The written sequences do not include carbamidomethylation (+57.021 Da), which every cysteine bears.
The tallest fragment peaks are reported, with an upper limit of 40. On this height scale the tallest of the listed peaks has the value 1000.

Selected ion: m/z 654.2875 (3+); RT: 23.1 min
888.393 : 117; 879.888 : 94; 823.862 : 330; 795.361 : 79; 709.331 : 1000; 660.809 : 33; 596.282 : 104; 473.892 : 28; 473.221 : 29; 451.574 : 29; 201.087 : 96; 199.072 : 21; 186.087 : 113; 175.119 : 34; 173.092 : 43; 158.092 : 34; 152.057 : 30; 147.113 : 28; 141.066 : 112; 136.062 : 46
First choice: GGAEGGDPETAEETEEARR
Est. probability: 0.90
Also possible: none found
Chemical formula: C76H121N25O36
Bonds covered: 7 of 18
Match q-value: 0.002
From protein: Uncharacterized protein (PANT1444_LOCUS14959, A0A7S0EYP3)
Residues: 32-50
Species: Phaeocystis antarctica
Order taken from the database: G1-A3, G6-D7, T10-R18
Ion assignments: {"a3": 158.09, "int. TA": 173.09, "y1": 175.12, "b3": 186.09, "int. AE": 201.09, "y10^2+": 596.28, "y11^2+": 660.81, "y12^2+": 709.33, "y14^2+": 795.36, "y15^2+": 823.86, "y16-NH3^2+": 879.89, "y16^2+": 888.39}

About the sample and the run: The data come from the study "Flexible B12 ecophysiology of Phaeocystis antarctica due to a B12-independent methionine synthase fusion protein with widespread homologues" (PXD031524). The sample was prepared from Phaeocystis antarctica. For digestion, trypsin was used. Measured on Q Exactive.